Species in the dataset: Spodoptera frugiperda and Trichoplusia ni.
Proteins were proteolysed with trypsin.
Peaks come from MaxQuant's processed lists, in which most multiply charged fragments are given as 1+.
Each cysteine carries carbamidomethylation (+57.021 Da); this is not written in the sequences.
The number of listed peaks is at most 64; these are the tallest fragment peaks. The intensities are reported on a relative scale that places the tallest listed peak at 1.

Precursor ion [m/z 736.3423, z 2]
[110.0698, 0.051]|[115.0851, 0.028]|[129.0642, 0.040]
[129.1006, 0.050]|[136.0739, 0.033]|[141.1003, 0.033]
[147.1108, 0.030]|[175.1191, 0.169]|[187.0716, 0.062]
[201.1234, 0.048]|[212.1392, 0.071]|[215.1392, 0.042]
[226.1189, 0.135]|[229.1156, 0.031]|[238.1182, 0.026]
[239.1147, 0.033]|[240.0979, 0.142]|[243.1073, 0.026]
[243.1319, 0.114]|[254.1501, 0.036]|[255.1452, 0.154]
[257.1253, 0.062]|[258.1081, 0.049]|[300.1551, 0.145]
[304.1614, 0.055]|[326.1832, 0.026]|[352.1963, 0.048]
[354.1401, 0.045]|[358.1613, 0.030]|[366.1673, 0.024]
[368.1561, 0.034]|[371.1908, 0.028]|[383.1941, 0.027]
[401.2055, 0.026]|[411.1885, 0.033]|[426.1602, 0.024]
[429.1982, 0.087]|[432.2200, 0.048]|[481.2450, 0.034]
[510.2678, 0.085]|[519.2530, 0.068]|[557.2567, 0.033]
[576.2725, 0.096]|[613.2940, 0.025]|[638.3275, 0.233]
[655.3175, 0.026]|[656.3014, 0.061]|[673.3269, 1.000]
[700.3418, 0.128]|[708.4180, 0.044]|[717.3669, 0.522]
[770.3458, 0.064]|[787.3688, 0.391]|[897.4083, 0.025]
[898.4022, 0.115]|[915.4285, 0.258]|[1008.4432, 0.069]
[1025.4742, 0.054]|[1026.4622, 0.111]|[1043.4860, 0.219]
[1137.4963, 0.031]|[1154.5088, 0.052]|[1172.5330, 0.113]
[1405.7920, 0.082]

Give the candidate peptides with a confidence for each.
ADLEQQNPGSQER
Certainty: very high

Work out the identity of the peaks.
| m/z | ion |
|---|---|
| 673.3269 | y6 |
| 787.3688 | y7 |
| 915.4285 | y8 |
| 1043.4860 | y9 |
| 175.1191 | y1 |
| 300.1551 | b3 |
| 240.0979 | internal EQ-H2O |
| 898.4022 | y8-NH3 |
| 243.1319 | internal LE |
| 1172.5330 | y10 |
| 1026.4622 | y9-NH3 |
| 576.2725 | y5 |
| 429.1982 | b4 |
| 519.2530 | y4 |
| 770.3458 | y7-NH3 |
| 187.0716 | b2 |
| 257.1253 | internal QQ |
| 656.3014 | y6-NH3 |
| 304.1614 | y2 |
| 1025.4742 | y9-H2O |
| 1154.5088 | y10-H2O |
| 258.1081 | internal EQ |
| 432.2200 | y3 |
| 215.1392 | internal LE-CO |
| 557.2567 | b5 |
| 411.1885 | b4-H2O |
| 358.1613 | internal DLE |
| 371.1908 | internal LEQ |
| 401.2055 | a4 |
| 243.1073 | internal QN |
| 655.3175 | y6-H2O |

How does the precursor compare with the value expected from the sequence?
Expected m/z 736.3422; deviation +0.1 ppm.

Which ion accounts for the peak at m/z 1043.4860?
Peak at m/z 1043.4860, assigned y9: the last 9 residues (QQNPGSQER), charge 1+.

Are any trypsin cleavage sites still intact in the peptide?
The peptide contains none.

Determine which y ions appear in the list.
y1, y2, y3, y4, y5, y6, y7, y8, y9 and y10.